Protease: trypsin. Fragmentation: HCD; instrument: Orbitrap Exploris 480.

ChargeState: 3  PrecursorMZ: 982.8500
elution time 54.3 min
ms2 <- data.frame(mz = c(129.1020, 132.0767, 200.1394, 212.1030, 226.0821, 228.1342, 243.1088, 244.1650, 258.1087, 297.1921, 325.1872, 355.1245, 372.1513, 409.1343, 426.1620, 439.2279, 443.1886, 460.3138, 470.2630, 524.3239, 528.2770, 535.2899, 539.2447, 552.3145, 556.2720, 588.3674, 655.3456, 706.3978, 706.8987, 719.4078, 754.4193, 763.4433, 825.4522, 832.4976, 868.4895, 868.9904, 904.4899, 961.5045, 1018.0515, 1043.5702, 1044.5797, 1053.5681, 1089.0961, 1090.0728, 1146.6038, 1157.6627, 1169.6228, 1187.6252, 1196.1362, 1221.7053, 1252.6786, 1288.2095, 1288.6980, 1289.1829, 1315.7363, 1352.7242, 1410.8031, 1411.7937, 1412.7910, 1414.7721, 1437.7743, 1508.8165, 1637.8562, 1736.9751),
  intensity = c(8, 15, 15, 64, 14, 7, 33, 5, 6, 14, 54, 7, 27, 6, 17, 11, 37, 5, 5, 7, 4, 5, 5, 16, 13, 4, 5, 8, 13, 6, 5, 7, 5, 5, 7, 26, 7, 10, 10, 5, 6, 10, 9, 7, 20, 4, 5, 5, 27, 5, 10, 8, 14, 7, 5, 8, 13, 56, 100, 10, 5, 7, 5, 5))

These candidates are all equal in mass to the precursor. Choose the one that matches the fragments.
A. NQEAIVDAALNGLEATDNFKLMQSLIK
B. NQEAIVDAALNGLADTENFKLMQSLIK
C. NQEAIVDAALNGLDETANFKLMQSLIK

NQEAIVDAALNGLEATDNFKLMQSLIK (A).

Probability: 99%
Explained peaks: 460.3138: y4; 588.3674: y5; 719.4078: y6; 832.4976: y7; 1221.7053: y10; 1437.7743: y12; 1508.8165: y13; 1637.8562: y14; 904.4899: y16^2; 961.5045: y17^2; 1018.0515: y18^2; 1053.5681: y19^2; 1089.0961: y20^2; 1146.6038: y21^2; 1196.1362: y22^2; 1252.6786: y23^2; 1288.2095: y24^2; 1352.7242: y25^2; 243.1088: b2; 372.1513: b3; 443.1886: b4; 556.2720: b5; 655.3456: b6; 129.1020: y1-18; 1187.6252: y22-17^2; 226.0821: b2-17; 355.1245: b3-17; 426.1620: b4-17; 539.2447: b5-17; 528.2770: a5; 258.1087: int DAA